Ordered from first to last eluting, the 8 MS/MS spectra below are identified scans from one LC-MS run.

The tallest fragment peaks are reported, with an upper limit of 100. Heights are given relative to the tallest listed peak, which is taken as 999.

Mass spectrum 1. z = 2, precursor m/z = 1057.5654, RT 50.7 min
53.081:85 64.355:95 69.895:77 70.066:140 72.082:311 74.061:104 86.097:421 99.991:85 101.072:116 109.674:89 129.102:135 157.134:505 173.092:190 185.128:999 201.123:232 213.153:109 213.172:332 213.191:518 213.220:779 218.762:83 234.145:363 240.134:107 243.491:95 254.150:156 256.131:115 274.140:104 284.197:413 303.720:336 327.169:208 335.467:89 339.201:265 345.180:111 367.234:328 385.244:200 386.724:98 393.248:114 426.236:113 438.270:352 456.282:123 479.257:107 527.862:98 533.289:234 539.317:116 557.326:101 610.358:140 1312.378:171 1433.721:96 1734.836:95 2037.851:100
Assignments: 234.145: y2 +SK, 533.289: y5 +AEV, 185.128: b2 +AI, 284.197: b3 +V, 385.244: b4 +T, 456.282: b5 +A, 557.326: b6 +T, 129.102: y1-H2O, 367.234: b4-H2O, 438.270: b5-H2O, 539.317: b6-H2O, 610.358: b7-H2O, 157.134: a2, 173.092: int(TA), 201.123: int(VT), 256.131: int(TAT-H2O), 274.140: int(TAT), 70.066: imm P, 72.082: imm V, 74.061: imm T, 86.097: imm L/I
First choice: AIVTATANPTDYHLIAEVSK 0.90

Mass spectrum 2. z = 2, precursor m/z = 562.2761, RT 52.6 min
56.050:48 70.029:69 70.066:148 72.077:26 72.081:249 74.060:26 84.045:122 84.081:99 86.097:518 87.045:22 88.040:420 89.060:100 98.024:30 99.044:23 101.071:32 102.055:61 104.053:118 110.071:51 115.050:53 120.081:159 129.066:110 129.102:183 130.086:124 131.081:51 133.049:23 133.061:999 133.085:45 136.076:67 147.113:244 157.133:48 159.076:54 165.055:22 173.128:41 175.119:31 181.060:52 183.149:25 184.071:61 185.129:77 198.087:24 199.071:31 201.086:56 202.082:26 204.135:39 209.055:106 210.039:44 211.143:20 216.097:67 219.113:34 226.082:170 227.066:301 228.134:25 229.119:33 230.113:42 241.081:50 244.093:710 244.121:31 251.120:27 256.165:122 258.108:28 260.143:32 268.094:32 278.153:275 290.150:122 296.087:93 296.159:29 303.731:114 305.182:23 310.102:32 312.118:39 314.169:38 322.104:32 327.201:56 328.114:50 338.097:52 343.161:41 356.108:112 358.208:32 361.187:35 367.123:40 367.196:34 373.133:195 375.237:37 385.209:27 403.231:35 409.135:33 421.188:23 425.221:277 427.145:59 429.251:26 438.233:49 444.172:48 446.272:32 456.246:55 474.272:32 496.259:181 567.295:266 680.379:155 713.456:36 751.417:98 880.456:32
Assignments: 147.113: y1 +K, 278.153: y2 +M, 425.221: y3 +F, 496.259: y4 +A, 567.295: y5 +A, 680.379: y6 +L, 751.417: y7 +A, 880.456: y8 +E, 244.093: b2 +DQ, 373.133: b3 +E, 444.172: b4 +A, 129.102: y1-H2O, 130.086: y1-NH3, 260.143: y2-H2O, 226.082: b2-H2O, 227.066: b2-NH3, 356.108: b3-NH3, 427.145: b4-NH3, 88.040: a1, 216.097: a2, 157.133: int(AL-CO), 185.129: int(AL), 201.086: int(EA), 219.113: int(AF), 230.113: int(QE-CO), 256.165: int(ALA), 258.108: int(QE), 290.150: int(AAF), 296.159: int(EAL-H2O), 314.169: int(EAL), 327.201: int(ALAA), 385.209: int(EALA), 403.231: int(LAAF), 421.188: int(AAFM), 84.045: imm E-H2O, 84.081: imm K-NH3, 86.097: imm L/I, 101.071: imm Q, 102.055: imm E, 104.053: imm M, 120.081: imm F
First choice: DQEALAAFMK 0.99

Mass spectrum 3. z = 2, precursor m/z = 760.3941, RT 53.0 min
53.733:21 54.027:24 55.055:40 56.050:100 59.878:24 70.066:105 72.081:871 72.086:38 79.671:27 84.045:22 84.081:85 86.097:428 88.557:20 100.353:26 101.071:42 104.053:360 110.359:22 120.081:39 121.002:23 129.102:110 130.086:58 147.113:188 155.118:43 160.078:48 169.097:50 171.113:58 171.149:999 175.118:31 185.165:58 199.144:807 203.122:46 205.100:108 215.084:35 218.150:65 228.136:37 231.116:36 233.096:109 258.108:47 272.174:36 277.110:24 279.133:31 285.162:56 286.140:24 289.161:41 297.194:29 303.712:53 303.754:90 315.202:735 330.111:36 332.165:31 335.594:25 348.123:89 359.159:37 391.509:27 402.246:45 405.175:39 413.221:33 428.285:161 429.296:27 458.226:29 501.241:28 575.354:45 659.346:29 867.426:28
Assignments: 147.113: y1 +K, 218.150: y2 +A, 315.202: y3 +P, 428.285: y4 +L, 575.354: y5 +F, 199.144: b2 +VV, 129.102: y1-H2O, 130.086: y1-NH3, 297.194: y3-H2O, 413.221: b4-H2O, 171.149: a2, 169.097: int(PA), 203.122: int(VM-CO), 205.100: int(MT-CO), 215.084: int(MT-H2O), 231.116: int(VM), 233.096: int(MT), 258.108: int(QE), 330.111: int(MTD-H2O), 332.165: int(VMT), 348.123: int(MTD), 405.175: int(QEF), 70.066: imm P, 72.081: imm V, 84.045: imm E-H2O, 84.081: imm K-NH3, 86.097: imm L/I, 101.071: imm Q, 104.053: imm M, 120.081: imm F
First choice: VVMTDAAQEFLPAK 0.90

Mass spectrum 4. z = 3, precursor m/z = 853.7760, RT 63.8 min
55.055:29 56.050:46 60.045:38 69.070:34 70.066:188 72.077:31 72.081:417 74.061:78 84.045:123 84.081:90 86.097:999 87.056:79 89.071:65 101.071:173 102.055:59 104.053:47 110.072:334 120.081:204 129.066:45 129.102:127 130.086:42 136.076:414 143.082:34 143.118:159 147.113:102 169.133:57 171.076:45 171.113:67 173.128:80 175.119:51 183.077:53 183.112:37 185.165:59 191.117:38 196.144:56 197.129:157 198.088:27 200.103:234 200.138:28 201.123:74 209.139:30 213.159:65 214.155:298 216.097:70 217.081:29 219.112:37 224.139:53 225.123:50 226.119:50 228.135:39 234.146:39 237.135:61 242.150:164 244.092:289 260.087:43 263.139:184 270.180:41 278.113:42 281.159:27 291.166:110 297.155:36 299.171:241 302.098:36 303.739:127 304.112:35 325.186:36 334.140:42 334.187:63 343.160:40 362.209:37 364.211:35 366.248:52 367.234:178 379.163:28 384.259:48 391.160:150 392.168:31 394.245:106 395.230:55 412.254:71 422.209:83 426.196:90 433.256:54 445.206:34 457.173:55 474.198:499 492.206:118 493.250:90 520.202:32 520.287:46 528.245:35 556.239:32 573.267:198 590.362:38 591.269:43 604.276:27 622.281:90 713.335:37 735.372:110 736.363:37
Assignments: 147.113: y1 +K, 74.061: y1(2+), 234.146: y2 +S, 291.166: y3 +G, 422.209: y4 +M, 493.250: y5 +A, 622.281: y6 +E, 735.372: y7 +I, 242.150: b2 +QL, 299.171: b3 +G, 412.254: b4 +I, 129.102: y1-H2O, 130.086: y1-NH3, 604.276: y6-H2O, 224.139: b2-H2O, 225.123: b2-NH3, 281.159: b3-H2O, 394.245: b4-H2O, 395.230: b4-NH3, 590.362: b6-H2O, 364.211: b7-H2O(2+), 101.071: a1, 214.155: a2, 384.259: a4, 143.118: int(LG-CO), 169.133: int(PV-CO), 171.113: int(LG), 173.128: int(SI-CO), 183.112: int(SI-H2O), 185.165: int(VI-CO), 197.129: int(PV), 198.088: int(NT-H2O), 201.123: int(SI), 209.139: int(VH-CO), 213.159: int(VI), 216.097: int(NT), 217.081: int(TD), 237.135: int(VH), 278.113: int(YN), 304.112: int(STD), 334.187: int(PVH), 367.234: int(GIPV), 379.163: int(YNT), 433.256: int(PVHV), 520.287: int(PVHVS), 60.045: imm S, 70.066: imm P, 72.081: imm V, 84.045: imm E-H2O, 84.081: imm K-NH3, 86.097: imm L/I, 87.056: imm N, 102.055: imm E, 104.053: imm M, 110.072: imm H, 136.076: imm Y
First choice: QLGIPVHVSISTDYNTVIEAMGSK 0.90

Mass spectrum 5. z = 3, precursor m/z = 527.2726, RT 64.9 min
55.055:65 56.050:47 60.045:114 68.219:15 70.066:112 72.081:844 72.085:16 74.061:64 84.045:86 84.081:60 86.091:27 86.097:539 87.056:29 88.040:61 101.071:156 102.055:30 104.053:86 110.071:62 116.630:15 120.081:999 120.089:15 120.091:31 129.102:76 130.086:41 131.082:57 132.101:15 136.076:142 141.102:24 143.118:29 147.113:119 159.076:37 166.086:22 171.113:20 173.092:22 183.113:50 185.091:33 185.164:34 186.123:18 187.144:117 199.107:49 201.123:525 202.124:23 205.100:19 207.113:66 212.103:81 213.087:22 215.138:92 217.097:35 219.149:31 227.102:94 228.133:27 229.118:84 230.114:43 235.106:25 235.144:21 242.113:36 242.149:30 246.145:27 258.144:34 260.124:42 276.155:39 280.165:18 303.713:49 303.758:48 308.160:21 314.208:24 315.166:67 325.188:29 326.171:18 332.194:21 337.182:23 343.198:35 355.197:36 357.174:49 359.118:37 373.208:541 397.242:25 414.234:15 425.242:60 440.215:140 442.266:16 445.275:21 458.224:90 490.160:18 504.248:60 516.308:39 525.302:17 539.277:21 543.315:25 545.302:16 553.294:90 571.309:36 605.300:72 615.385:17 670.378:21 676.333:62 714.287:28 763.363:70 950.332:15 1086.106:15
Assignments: 147.113: y1 +K, 74.061: y1(2+), 276.155: y2 +E, 373.208: y3 +P, 504.248: y4 +M, 605.300: y5 +T, 676.333: y6 +A, 763.363: y7 +S, 229.118: b2 +DL, 357.174: b3 +Q, 458.224: b4 +T, 571.309: b5 +L, 670.378: b6 +V, 129.102: y1-H2O, 130.086: y1-NH3, 258.144: y2-H2O, 355.197: y3-H2O, 440.215: b4-H2O, 553.294: b5-H2O, 88.040: a1, 201.123: a2, 543.315: a5, 131.082: int(SA-CO), 159.076: int(SA), 173.092: int(AT), 187.144: int(TL-CO), 199.107: int(PE-CO), 207.113: int(FS-CO), 212.103: int(QT-H2O), 215.138: int(TL), 217.097: int(FS-H2O), 227.102: int(PE), 230.114: int(QT), 235.106: int(FS), 242.113: int(SAT-H2O), 242.149: int(LQ), 260.124: int(SAT), 314.208: int(TLV), 325.188: int(LQT-H2O), 343.198: int(LQT), 442.266: int(QTLV), 60.045: imm S, 70.066: imm P, 72.081: imm V, 84.045: imm E-H2O, 84.081: imm K-NH3, 86.097: imm L/I, 101.071: imm Q, 102.055: imm E, 104.053: imm M, 120.081: imm F
First choice: DLQTLVFSATMPEK 0.99

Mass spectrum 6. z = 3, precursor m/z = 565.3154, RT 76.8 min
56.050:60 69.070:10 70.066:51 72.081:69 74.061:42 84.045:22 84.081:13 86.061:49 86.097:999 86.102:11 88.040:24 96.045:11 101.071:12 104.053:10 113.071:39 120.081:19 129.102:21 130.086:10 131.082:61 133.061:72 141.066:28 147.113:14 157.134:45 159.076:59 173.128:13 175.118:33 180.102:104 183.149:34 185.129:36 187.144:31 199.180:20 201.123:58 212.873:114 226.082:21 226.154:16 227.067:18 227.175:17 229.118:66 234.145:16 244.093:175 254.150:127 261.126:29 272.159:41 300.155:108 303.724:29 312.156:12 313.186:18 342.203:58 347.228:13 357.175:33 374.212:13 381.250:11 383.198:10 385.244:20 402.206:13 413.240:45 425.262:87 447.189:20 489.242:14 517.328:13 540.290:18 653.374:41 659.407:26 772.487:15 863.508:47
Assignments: 175.118: y1 +R, 425.262: y3 +HL, 540.290: y4 +D, 653.374: y5 +L, 863.508: y7 +PI, 159.076: b2 +GT, 272.159: b3 +L, 141.066: b2-H2O, 254.150: b3-H2O, 131.082: a2, 157.134: int(LA-CO), 185.129: int(LA), 199.180: int(IL-CO), 201.123: int(DI-CO), 227.175: int(IL), 229.118: int(DI), 261.126: int(LM(ox)), 300.155: int(LAD), 342.203: int(DIL), 374.212: int(ILM(ox)), 413.240: int(LADI), 489.242: int(DILM(ox)), 70.066: imm P, 74.061: imm T, 86.097: imm L/I, 88.040: imm D, 104.053: imm M
First choice: GTLADILM(ox)PILDHLR 0.99

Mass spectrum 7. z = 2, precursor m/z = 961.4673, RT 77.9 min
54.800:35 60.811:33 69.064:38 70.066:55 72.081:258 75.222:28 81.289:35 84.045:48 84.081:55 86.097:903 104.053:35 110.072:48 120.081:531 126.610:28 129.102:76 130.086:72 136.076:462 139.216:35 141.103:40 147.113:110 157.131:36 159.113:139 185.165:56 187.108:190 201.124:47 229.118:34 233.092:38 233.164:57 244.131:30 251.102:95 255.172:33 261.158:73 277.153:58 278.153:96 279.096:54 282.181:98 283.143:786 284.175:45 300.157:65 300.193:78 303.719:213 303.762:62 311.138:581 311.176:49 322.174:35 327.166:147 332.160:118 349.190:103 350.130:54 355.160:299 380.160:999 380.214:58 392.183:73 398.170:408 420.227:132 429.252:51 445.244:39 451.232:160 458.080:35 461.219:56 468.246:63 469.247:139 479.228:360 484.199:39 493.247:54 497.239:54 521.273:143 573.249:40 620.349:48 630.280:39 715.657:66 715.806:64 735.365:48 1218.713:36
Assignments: 147.113: y1 +K, 278.153: y2 +M, 349.190: y3 +A, 420.227: y4 +A, 521.273: y5 +T, 735.365: y7 +DV, 311.138: b2 +FY, 398.170: b3 +S, 497.239: b4 +V, 129.102: y1-H2O, 130.086: y1-NH3, 332.160: y3-NH3, 380.160: b3-H2O, 479.228: b4-H2O, 283.143: a2, 469.247: a4, 159.113: int(SV-CO), 187.108: int(SV), 201.124: int(VT), 229.118: int(ID), 233.092: int(YS-H2O), 244.131: int(TAA), 251.102: int(YS), 277.153: int(IY), 279.096: int(YD), 282.181: int(SVI-H2O), 300.157: int(DAI), 300.193: int(SVI), 392.183: int(IYD), 72.081: imm V, 84.081: imm K-NH3, 86.097: imm L/I, 104.053: imm M, 120.081: imm F, 136.076: imm Y
First choice: FYSVIYDAIDDVTAAMK 0.99

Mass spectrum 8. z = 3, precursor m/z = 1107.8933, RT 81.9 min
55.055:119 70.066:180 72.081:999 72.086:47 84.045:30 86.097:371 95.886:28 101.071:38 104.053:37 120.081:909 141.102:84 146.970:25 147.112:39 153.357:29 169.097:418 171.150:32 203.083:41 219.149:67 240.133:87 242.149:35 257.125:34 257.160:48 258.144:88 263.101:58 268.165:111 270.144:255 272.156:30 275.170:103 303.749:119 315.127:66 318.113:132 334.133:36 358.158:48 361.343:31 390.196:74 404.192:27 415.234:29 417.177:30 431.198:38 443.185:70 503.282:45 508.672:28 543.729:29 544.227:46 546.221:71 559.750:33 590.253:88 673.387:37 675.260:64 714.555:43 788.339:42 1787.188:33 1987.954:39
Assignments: 147.112: y1 +K, 275.170: y2 +Q, 390.196: y3 +D, 503.282: y4 +I, 673.387: y6 +GL, 203.083: b2 +MA, 318.113: b3 +D, 431.198: b4 +L, 546.221: b5 +D, 675.260: b6 +E, 788.339: b7 +I, 257.160: y2-H2O, 258.144: y2-NH3, 141.102: int(PA-CO), 169.097: int(PA), 257.125: int(QQ), 263.101: int(DF), 270.144: int(PAT), 315.127: int(QAD), 358.158: int(LDE), 404.192: int(FQQ), 443.185: int(QQAD), 70.066: imm P, 72.081: imm V, 84.045: imm E-H2O, 86.097: imm L/I, 101.071: imm Q, 104.053: imm M, 120.081: imm F
First choice: MADLDEIFQQADFVVSALPATPSTTGLIDQK 0.90

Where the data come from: Sample: Fructobacillus tropaeoli. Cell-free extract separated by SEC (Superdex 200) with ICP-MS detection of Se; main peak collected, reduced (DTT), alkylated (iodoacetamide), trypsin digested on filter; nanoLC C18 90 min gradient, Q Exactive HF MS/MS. The sample: strain: CRL 2034; material: cell-free extract; medium: MRSf; time: 24 h growth; extract: size-exclusion chromatography selenium peak fraction, trypsin digest. Digestion was done with trypsin. Spectra were acquired by HCD fragmentation; the instrument was Q Exactive HF.